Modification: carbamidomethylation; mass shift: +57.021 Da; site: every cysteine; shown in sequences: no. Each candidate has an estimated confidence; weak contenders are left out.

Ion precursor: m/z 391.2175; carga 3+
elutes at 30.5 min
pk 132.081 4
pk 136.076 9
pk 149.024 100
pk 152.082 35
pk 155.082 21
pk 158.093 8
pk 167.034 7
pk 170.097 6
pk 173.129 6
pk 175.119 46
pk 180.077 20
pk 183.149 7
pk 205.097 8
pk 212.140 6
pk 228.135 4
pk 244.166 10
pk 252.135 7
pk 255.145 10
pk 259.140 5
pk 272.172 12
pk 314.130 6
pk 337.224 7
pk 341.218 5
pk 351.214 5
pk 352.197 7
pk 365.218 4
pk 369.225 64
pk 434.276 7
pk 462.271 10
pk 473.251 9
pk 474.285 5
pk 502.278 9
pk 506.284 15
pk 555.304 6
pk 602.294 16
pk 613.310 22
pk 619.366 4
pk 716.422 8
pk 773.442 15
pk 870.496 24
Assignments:
  175.119 y1 +R
  272.172 y2 +P
  369.225 y3 +P
  506.284 y4 +H
  619.366 y5 +L
  716.422 y6 +P
  773.442 y7 +G
  870.496 y8 +P
  205.097 b2 +FG
  158.093 y1-17
  255.145 y2-17
  351.214 y3-18
  352.197 y3-17
  252.135 GPP internal
  365.218 PGPL internal
  462.271 PPGPL internal
  502.278 PGPLH internal
Candidate peptides:
#1 FGPPGPLHPPR | 0.99
Mass error: +0.7 ppm | Matched intensity: 45% | Bond coverage: 9 of 10 | From protein: Inter-alpha-trypsin inhibitor heavy chain 4 (ITIH4, A0A3Q2H3F6) | Position in protein: 728-738 | Precursor neutral mass: 1170.631 Da

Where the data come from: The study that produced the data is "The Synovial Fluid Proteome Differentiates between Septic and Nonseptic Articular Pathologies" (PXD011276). Origin (species): Equus caballus. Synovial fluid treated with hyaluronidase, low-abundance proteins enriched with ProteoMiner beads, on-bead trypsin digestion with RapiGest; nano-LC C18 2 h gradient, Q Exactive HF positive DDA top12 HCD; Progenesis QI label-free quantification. The sample: material: synovial fluid; health: healthy; collection: post mortem, abattoir; extract: ProteoMiner low-abundance protein enrichment, on-bead tryptic digest. Digested with trypsin.